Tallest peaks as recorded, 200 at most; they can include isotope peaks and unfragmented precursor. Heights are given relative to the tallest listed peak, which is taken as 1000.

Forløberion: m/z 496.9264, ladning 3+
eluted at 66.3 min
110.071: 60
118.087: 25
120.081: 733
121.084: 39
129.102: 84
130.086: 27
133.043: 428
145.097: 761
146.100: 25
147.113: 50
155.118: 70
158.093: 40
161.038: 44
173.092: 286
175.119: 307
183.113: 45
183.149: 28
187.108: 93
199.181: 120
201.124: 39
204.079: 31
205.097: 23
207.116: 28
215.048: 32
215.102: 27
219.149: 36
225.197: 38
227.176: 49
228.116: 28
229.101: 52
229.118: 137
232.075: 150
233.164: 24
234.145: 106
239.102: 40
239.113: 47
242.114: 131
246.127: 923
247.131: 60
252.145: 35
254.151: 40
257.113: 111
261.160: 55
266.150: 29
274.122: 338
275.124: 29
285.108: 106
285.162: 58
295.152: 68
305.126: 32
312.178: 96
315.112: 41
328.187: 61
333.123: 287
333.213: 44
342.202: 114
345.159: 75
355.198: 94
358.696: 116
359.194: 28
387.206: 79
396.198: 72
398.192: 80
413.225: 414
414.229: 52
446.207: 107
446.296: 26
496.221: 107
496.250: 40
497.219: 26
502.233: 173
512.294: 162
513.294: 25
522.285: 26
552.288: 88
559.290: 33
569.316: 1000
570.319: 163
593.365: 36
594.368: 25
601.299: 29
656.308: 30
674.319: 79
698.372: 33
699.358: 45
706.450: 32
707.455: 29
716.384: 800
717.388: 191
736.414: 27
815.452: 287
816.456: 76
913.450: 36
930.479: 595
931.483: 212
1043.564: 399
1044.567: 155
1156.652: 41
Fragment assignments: 110.071: imm(H) | 120.081: imm(F) | 121.084: imm(F) 13C | 133.043: imm(C(cam)) | 145.097: a2 | 146.100: a2 13C | 158.093: y1-NH3 | 173.092: b2 | 175.119: y1 | 183.113: internal VT-H2O | 187.108: internal DV-CO | 199.181: internal II-CO | 201.124: internal VT | 204.079: internal AC[Carbamidomethyl]-CO | 205.097: internal FG | 207.116: y3++ | 215.102: internal DV | 227.176: internal II | 229.118: internal ID | 232.075: internal AC[Carbamidomethyl] | 239.113: internal TH | 246.127: internal C[Carbamidomethyl]I-CO | 247.131: internal C[Carbamidomethyl]I-CO 13C | 274.122: internal C[Carbamidomethyl]I | 275.124: internal C[Carbamidomethyl]I 13C | 285.162: y5++ | 295.152: y2-NH3 | 305.126: a3 | 312.178: y2 | 315.112: b3-H2O | 328.187: internal IDV | 333.123: b3 | 342.202: internal IID | 345.159: internal AC[Carbamidomethyl]I | 358.696: y6++ | 359.194: y6++ 13C | 387.206: internal C[Carbamidomethyl]II | 396.198: y3-NH3 | 413.225: y3 | 414.229: y3 13C | 446.207: b4 | 502.233: internal C[Carbamidomethyl]IID | 512.294: y4 | 513.294: y4 13C | 522.285: y9++ | 552.288: y5-NH3 | 559.290: b5 | 569.316: y5 | 570.319: y5 13C | 656.308: b6-H2O | 674.319: b6 | 698.372: y6-H2O | 699.358: y6-NH3 | 716.384: y6 | 717.388: y6 13C | 815.452: y7 | 816.456: y7 13C | 913.450: y8-NH3 | 930.479: y8 | 931.483: y8 13C | 1043.564: y9 | 1044.567: y9 13C | 1156.652: y10
Leading candidate: TAC[Carbamidomethyl]IIDVFGVTHR
Confidence in the match: near certain
Mods: carbamidomethylation on C3; Theoretical neutral mass: 1487.7555 Da; Error: +1.3 ppm; Bonds covered: 11 of 12; Observed mass: 1487.757 Da

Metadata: Species sampled: Homo sapiens. Conditions of this sample: clinical group: histologically normal; time: adult; material: adrenal gland; extract: SDS-PAGE gel protein fractionation; method: gel fractionation, LTQ Orbitrap Elite; fraction: 16. The fragments were produced by HCD.